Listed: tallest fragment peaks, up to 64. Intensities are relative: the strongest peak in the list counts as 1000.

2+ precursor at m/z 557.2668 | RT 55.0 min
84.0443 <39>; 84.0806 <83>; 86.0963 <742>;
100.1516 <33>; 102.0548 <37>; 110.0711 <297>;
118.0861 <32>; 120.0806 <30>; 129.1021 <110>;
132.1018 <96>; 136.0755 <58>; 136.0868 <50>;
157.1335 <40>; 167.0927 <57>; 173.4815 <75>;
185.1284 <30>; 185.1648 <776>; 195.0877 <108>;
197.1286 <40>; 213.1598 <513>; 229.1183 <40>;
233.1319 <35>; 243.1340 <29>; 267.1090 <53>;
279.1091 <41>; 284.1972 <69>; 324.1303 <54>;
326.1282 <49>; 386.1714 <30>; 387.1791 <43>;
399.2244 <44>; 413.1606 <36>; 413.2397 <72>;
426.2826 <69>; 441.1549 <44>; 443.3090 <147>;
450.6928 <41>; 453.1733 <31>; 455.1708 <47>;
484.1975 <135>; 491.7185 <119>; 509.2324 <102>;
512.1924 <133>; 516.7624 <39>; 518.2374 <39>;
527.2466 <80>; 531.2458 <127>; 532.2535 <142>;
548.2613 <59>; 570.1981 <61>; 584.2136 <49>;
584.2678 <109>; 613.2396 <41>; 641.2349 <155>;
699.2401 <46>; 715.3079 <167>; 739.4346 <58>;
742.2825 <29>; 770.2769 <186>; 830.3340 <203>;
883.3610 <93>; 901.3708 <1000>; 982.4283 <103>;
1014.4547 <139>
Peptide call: VLADMGHEEL (99%)
PTMs: none
Elemental formula: C47H76N12O17S
Monoisotopic mass: 1112.5172 Da
Error: +1.6 ppm
Explained intensity: 70%
Assigned peaks: 132.1018 y1, 527.2466 y4, 584.2678 y5, 715.3079 y6, 830.3340 y7, 901.3708 y8, 1014.4547 y9, 213.1598 b2, 284.1972 b3, 399.2244 b4, 982.4283 b9, 491.7185 b9++, 243.1340 y2-H2O, 509.2324 y4-H2O, 883.3610 y8-H2O, 185.1648 a2, 548.2613 precursor-H2O++, 157.1335 LA-CO internal, 167.0927 GH-CO internal, 185.1284 LA internal, 195.0877 GH internal, 267.1090 HE internal, 324.1303 GHE internal, 326.1282 MGH internal, 441.1549 DMGH internal, 453.1733 GHEE internal, 455.1708 MGHE internal, 84.0443 imm. E-H2O, 86.0963 imm. L/I, 102.0548 imm. E, 110.0711 imm. H

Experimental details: Source species: Homo sapiens. Sample conditions: run type: fraction series; strain: SK-N-MC expressing HLA-A*02:01; material: cells; health: Ewing sarcoma; treatment: interferon gamma; dose: 100 IU/mL; time: 24 h; extract: HLA class I peptides (bb7.2 immunoprecipitation); fraction: 8. These peptides were analyzed without prior protease digestion. Mass spectrometer Orbitrap Fusion, fragmentation HCD.